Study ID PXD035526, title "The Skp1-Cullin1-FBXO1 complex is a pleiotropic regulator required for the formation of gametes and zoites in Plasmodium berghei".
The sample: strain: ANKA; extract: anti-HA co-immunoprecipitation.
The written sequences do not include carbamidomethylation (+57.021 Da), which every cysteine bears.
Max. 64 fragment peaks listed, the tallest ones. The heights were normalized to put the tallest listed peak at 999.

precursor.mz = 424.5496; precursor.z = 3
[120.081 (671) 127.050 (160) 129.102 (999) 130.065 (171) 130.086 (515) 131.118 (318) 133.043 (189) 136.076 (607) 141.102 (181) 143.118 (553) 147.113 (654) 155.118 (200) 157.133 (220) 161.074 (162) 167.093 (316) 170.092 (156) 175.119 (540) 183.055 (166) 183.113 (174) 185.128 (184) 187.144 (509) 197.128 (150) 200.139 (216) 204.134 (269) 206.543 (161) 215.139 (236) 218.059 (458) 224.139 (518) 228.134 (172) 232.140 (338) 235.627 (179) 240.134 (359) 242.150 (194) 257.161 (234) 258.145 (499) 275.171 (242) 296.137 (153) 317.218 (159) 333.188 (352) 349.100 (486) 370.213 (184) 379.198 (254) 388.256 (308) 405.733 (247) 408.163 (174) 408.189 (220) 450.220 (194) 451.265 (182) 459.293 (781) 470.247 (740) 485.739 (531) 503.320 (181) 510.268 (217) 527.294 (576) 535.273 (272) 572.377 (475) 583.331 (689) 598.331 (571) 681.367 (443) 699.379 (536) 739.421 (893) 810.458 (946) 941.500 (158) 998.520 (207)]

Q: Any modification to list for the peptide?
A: No.

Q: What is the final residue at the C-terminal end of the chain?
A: Arginine, symbol R.

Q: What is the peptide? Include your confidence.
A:
* ICGMAGVLHSAR - 99%

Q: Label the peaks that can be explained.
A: 810.46 is y8, 739.42 is y7, 470.25 is y4, 583.33 is y5, 175.12 is y1, 349.10 is internal CGM, 333.19 is y3, 405.73 is y8++, 998.52 is y10, 133.04 is immonium C(cam), 370.21 is y7++, 235.63 is y4++, 228.13 is internal AGV, 941.50 is y9, 296.14 is internal HSA